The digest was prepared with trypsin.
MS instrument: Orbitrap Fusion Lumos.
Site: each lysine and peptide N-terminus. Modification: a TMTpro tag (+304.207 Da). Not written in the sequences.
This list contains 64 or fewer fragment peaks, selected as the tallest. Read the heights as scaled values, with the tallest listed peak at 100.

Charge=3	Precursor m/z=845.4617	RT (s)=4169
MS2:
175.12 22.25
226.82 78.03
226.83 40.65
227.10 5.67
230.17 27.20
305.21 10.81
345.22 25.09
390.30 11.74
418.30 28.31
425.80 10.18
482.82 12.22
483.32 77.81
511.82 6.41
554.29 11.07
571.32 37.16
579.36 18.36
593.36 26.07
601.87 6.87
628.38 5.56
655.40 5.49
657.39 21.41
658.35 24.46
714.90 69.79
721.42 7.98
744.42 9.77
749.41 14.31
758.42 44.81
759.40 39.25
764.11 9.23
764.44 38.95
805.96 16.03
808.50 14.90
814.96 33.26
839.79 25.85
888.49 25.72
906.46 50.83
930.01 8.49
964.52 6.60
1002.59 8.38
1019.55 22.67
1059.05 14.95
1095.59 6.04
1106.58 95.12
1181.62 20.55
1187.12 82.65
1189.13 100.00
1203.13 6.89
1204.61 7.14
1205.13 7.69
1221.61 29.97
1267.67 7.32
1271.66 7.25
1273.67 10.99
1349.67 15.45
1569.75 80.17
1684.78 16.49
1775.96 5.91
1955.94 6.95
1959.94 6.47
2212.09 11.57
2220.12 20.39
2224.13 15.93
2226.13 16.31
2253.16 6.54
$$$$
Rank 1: LKN[Deamidated]GYQDSLFTSPEVAR 99%
Calculated mass: 2533.3673 Da; Matched intensity: 60%; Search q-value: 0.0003; Observed mass: 2533.363 Da; Residues the ladder does not order: P13-E14, V15-A16
Identified fragments: {"y10": 1106.58, "y14": 1569.75, "b3++": 483.32, "b7++": 714.90, "y8": 906.46, "b8++": 758.42, "y7": 759.40, "y5": 571.32, "b9++": 814.96, "y11": 1221.61, "b1": 418.30, "b5++": 593.36, "prec-NH3+++": 839.79, "b10++": 888.49, "y3": 345.22, "y6": 658.35, "y9": 1019.55, "y1": 175.12, "b6++": 657.39, "y15": 1684.78, "b9-H2O++": 805.96, "y12": 1349.67, "y16++": 1059.05, "b8-H2O++": 749.41, "a1": 390.30, "y5-NH3": 554.29, "whole tag": 305.21, "b2++": 425.80, "b11-H2O++": 930.01, "b4++": 511.82, "b14++": 1095.59, "internal-PE": 227.10}